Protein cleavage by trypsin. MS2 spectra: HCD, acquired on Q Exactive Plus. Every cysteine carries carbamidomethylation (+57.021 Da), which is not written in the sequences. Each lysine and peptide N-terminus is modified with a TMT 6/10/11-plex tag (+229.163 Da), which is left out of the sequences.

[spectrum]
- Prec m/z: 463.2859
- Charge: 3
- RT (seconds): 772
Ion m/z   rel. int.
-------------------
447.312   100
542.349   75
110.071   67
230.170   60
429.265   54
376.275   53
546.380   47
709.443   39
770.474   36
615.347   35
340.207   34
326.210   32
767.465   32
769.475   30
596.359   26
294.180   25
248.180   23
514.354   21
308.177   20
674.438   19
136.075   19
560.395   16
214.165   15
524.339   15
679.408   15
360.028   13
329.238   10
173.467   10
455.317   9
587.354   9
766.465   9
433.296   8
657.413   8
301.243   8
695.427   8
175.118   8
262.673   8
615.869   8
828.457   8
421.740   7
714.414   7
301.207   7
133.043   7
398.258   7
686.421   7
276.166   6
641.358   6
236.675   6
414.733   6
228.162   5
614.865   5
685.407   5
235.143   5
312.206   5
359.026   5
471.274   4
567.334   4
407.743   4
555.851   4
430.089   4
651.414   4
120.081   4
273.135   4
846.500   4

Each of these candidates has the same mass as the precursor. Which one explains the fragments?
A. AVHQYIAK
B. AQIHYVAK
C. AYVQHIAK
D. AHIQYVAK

B, i.e. AQIHYVAK.

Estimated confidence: 0.99
Fragment annotation: 110.07 [immonium H]; 136.08 [immonium Y]; 230.17 [cleaved tag]; 301.21 [b1]; 340.21 [b4++]; 376.28 [y1]; 421.74 [b5++]; 429.27 [b2]; 447.31 [y2]; 471.27 [b6++]; 514.35 [a3]; 524.34 [b3-H2O]; 542.35 [b3]; 546.38 [y3]; 651.41 [a4]; 679.41 [b4]; 709.44 [y4]; 846.50 [y5]